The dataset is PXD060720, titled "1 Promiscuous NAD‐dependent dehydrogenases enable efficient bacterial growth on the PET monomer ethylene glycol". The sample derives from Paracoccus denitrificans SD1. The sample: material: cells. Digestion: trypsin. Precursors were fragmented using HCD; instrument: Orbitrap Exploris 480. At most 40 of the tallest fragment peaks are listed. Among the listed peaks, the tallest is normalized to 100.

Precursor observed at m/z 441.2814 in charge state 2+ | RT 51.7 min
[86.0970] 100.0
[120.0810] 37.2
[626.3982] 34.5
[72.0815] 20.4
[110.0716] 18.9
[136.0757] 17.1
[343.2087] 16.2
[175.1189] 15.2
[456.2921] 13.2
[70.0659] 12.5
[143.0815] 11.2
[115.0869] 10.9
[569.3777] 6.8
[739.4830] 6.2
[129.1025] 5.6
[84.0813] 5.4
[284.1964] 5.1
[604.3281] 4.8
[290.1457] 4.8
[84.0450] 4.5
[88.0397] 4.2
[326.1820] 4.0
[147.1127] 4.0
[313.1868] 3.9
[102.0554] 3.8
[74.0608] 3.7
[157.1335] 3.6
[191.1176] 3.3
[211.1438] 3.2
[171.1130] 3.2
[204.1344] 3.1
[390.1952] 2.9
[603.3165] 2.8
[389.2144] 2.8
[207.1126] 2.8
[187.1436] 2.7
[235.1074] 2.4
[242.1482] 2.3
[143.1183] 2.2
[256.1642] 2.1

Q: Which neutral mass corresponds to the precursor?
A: Taking the proton mass 1.00728 off the m/z and then multiplying by 2 gives 880.548 Da.

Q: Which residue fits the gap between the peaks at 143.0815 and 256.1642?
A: The difference is 113.0827, which corresponds to leucine or isoleucine (L/I), residue mass 113.0841.

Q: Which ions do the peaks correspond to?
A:
70.0659	Imm-P
86.0970	Imm-L/I
115.0869	a2
143.0815	b2
143.1183	LG-CO internal
171.1130	LG internal
175.1189	y1
211.1438	LP internal
242.1482	ALG internal
256.1642	b3
284.1964	LGL internal
313.1868	b4
326.1820	y3-NH3
343.2087	y3
456.2921	y4
569.3777	y5
626.3982	y6
739.4830	y7

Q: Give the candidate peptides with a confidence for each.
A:
* AALGLLPAR: high, 99%